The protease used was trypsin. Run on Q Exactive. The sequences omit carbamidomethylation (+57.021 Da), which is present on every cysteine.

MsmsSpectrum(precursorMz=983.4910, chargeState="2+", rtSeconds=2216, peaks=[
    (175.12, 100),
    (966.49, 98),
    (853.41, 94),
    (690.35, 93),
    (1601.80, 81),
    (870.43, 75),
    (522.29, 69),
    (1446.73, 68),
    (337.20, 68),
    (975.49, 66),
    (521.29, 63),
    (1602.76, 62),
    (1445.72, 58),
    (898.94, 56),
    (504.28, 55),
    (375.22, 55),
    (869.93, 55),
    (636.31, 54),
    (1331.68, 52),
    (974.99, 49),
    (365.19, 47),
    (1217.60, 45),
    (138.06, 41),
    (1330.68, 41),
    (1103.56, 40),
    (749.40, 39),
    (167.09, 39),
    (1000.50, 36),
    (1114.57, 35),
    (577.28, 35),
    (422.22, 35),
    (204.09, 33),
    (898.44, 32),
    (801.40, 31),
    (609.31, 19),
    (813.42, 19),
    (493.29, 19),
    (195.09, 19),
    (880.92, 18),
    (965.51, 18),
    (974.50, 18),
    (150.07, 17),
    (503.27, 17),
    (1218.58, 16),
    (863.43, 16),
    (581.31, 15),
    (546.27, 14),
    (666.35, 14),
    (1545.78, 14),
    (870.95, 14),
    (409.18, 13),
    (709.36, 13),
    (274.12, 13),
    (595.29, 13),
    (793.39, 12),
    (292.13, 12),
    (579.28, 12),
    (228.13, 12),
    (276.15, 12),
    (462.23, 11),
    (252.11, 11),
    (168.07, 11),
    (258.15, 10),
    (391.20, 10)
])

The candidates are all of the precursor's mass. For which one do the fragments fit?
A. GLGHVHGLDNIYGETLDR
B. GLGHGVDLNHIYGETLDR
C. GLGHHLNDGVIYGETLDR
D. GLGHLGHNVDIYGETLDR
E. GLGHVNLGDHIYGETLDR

B fits best. Tally of matched b and y ions: 12 for A, 22 for B, 12 for C, 12 for D and 15 for E.

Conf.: 99%
Peak annotations: 175.12 y1, 504.28 y4, 690.35 y6, 853.41 y7, 966.49 y8, 1103.56 y9, 1217.60 y10, 609.31 y10(2+), 1330.68 y11, 1445.72 y12, 1601.80 y14, 801.40 y14(2+), 869.93 y15(2+), 898.44 y16(2+), 228.13 b3, 365.19 b4, 422.22 b5, 521.29 b6, 636.31 b7, 749.40 b8, 863.43 b9, 1000.50 b10, 503.27 b6-18, 337.20 a4, 493.29 a6, 974.50 precursor-18(2+), 974.99 precursor-17(2+), 167.09 int GH-28, 195.09 int GH, 252.11 int NH, 409.18 int HGVD, 870.43 y15(2+) iso1, 898.94 y16(2+) iso1, 975.49 precursor-17(2+) iso1, 1331.68 y11 iso1, 1446.73 y12 iso1